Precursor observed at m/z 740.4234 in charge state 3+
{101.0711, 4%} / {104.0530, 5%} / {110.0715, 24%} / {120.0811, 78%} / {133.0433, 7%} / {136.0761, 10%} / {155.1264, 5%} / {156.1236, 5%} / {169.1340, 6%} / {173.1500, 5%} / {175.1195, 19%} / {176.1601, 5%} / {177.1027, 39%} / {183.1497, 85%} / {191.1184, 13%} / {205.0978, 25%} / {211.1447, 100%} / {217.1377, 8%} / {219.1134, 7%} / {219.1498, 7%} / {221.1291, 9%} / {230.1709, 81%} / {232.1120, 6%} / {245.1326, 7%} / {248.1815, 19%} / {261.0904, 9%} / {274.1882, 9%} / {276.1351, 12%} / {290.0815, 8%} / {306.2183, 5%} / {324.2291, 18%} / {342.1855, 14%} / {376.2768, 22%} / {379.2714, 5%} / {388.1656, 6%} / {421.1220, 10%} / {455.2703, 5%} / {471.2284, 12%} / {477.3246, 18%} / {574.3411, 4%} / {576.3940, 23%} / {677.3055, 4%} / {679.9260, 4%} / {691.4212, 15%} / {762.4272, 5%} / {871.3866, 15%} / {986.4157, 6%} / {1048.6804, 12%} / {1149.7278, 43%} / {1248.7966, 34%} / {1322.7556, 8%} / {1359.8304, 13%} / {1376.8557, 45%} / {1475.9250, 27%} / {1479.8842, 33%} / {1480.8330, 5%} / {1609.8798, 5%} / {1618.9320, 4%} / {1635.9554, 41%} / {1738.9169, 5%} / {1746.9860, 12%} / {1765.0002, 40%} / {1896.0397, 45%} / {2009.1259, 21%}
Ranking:
* LPLMEC(cam)VQVTK(tmt)DVTK(tmt) (firm, 99%)
Chemical formula: C92[13C]8H173N21[15N]2O28S2
Intensity explained: 67%
Backbone bonds with an ion: 13 of 14
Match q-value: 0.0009
Observed mass: 2218.248 Da
Assignments: b2 at 211.1447; a2 at 183.1497; cleaved tag at 230.1709; y8 at 1376.8557; y12 at 1896.0397; y6 at 1149.7278; y10 at 1635.9554; y11 at 1765.0002; y7 at 1248.7966; y9 at 1475.9250; y3 at 576.3940; y1 at 376.2768; y13 at 2009.1259; y2 at 477.3246; b3 at 324.2291; y4 at 691.4212; int(PLM) at 342.1855; y8-NH3 at 1359.8304; y5 at 1048.6804; y11-H2O at 1746.9860; int(PLME) at 471.2284; int(MEC(cam)) at 421.1220; int(ME) at 261.0904; int(LM-CO) at 217.1377; int(EC(cam)) at 290.0815; int(LM) at 245.1326; imm(C(cam)) at 133.0433; int(C(cam)VQ) at 388.1656; b4 at 455.2703; imm(M) at 104.0530; b3-H2O at 306.2183; y8-H2O(2+) at 679.9260; int(TK(tmt)D) at 574.3411; y10-NH3 at 1618.9320; imm(Q) at 101.0711

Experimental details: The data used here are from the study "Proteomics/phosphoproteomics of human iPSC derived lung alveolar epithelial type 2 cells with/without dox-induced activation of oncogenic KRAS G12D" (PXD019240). Sample from Homo sapiens. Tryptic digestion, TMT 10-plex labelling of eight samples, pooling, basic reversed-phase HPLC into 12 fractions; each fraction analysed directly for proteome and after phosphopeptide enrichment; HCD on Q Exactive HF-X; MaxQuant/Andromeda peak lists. The sample: strain: iPSC line with NKX2-1 GFP and SFTPC tdTomato reporters; material: iPSC-derived alveolar epithelial type 2 cells; genotype: doxycycline-inducible KRAS G12D in AAVS1; extract: whole proteome; tmt mix: doxycycline vs vehicle. Peptides were generated by digestion with trypsin. The instrument in this experiment was Q Exactive HF-X. Where isotope peaks gave a fragment's charge, it was converted to its singly charged m/z.